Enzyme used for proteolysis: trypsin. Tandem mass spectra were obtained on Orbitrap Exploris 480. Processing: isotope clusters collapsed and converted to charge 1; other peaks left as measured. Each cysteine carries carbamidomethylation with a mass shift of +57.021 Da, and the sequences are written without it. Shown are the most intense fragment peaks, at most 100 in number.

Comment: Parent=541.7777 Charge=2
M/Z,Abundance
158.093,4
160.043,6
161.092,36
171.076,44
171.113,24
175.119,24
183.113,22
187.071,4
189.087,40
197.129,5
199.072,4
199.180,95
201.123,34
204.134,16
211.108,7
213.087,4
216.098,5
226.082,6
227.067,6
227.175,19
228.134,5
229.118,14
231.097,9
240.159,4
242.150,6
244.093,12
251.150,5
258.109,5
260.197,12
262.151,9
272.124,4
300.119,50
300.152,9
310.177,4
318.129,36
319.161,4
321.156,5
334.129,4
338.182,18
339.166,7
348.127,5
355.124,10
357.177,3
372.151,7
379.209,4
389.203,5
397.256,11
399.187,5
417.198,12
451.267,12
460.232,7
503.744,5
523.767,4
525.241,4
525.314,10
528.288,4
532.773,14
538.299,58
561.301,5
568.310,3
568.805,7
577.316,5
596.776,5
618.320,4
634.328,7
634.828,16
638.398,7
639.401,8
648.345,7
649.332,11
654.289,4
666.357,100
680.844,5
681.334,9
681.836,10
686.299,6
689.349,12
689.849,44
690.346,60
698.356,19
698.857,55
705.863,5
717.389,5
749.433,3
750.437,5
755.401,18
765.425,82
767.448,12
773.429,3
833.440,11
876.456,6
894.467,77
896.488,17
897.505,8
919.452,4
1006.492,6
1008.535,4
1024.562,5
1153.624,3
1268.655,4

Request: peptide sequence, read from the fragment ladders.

The precursor is at m/z 541.7777, its charge is 2+, and its neutral mass is 1081.541 Da.

Starting from water plus a proton (19.018), the y series reads from the C-terminus:
y1 175.119: +156.101 = R
y2 338.182: +163.063 = Y
y3 451.267: +113.085 = L/I
y4 538.299: +87.032 = S
y5 666.357: +128.058 = Q
y6 765.425: +99.068 = V
y7 894.467: +129.042 = E
The gap from the last y ion to the whole peptide (MH+) is 188.08, which corresponds to possibly G + M, or S + T

b series, read from the N-terminus, starting from a proton (1.007):
b2 189.087: +188.080 = possibly G + M, or S + T
b3 318.129: +129.042 = E
b4 417.198: +99.069 = V

Result: {188.080}EVQSLYR, incomplete where a mass is shown. I and L are not distinguished.

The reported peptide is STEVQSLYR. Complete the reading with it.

- ST: calculated 188.080, observed 188.080
Its calculated mass is 1081.540 Da, and the precursor gives 1081.541.

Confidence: 99%
Annotated peaks: 158.093: y1-NH3, 161.092: a2, 171.076: b2-H2O, 175.119: y1, 183.113: internal SL-H2O, 189.087: b2, 201.123: internal SL, 211.108: internal EV-H2O, 213.087: internal TE-H2O, 216.098: internal QS, 228.134: internal VQ, 229.118: internal EV, 231.097: internal TE, 300.119: b3-H2O, 318.129: b3, 321.156: y2-NH3, 338.182: y2, 339.166: internal EVQ-H2O, 357.177: internal EVQ, 389.203: a4, 399.187: b4-H2O, 417.198: b4, 451.267: y3, 532.773: prec-H2O++, 538.299: y4, 648.345: y5-H2O, 649.332: y5-NH3, 666.357: y5, 765.425: y6, 876.456: y7-H2O, 894.467: y7